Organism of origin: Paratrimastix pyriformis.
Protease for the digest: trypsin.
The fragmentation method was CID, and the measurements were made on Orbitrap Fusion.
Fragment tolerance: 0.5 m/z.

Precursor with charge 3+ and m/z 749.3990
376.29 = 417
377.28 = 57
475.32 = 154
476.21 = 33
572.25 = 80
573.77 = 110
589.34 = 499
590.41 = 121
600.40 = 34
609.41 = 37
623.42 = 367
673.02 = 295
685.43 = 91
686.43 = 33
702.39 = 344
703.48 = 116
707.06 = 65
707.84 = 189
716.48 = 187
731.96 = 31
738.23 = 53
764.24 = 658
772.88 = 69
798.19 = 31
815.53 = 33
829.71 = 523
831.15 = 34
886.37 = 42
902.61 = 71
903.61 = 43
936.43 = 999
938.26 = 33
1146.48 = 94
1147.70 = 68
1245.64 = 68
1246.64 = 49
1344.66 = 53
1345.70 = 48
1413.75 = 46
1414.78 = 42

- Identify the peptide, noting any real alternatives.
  {"(+229.16)-YSFC(+57.02)EDDVVSLINVK(+229.16)": 0.99}

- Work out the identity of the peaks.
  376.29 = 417 y1
377.28 = 57 y1 13C
475.32 = 154 y2
476.21 = 33 y2 13C
572.25 = 80 ?
573.77 = 110 b7²⁺
589.34 = 499 y3
590.41 = 121 y3 13C
600.40 = 34 ?
609.41 = 37 b3-H2O
623.42 = 367 b8²⁺
673.02 = 295 b9²⁺
685.43 = 91 y4-NH3
686.43 = 33 y4-NH3 13C
702.39 = 344 y4
703.48 = 116 y4 13C
707.06 = 65 ?
707.84 = 189 ?
716.48 = 187 b10²⁺
731.96 = 31 ?
738.23 = 53 ?
764.24 = 658 b11-H2O²⁺
772.88 = 69 b11²⁺
798.19 = 31 ?
815.53 = 33 y5
829.71 = 523 b12²⁺
831.15 = 34 ?
886.37 = 42 b13²⁺
902.61 = 71 y6
903.61 = 43 y6 13C
936.43 = 999 b14²⁺
938.26 = 33 ?
1146.48 = 94 b7
1147.70 = 68 ?
1245.64 = 68 b8
1246.64 = 49 b8 13C
1344.66 = 53 b9
1345.70 = 48 b9 13C
1413.75 = 46 ?
1414.78 = 42 ?

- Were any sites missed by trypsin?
  No missed cleavages.